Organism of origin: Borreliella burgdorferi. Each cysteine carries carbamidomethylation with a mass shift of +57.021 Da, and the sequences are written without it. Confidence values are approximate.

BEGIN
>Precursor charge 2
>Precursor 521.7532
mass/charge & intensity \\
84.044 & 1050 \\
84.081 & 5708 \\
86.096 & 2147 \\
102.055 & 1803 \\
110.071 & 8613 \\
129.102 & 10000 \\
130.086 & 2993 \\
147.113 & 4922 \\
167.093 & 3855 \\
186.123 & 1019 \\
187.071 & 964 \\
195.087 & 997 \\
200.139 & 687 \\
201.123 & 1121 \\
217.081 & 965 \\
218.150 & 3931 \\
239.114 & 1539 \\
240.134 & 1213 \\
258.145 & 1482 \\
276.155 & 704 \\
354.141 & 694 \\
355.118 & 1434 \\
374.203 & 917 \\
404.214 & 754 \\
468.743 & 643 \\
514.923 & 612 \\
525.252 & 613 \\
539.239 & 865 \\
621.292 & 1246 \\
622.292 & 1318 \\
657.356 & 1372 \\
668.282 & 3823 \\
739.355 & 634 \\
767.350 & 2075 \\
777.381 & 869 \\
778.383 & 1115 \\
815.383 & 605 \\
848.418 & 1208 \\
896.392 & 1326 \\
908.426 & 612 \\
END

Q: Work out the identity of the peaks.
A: y1 147.113, y2 218.150, y4 622.292, b6 896.392, y1-H2O 129.102, y1-NH3 130.086, y2-H2O 200.139, y2-NH3 201.123, imm(E-H2O) 84.044, imm(K-NH3) 84.081, imm(E) 102.055

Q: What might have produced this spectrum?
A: KYEW[Oxidation]W[Oxidation]AK
Reliability: good, 95%
Runners-up: none

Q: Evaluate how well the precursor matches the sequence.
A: We calculate m/z 521.7533, so the error is -0.1 ppm.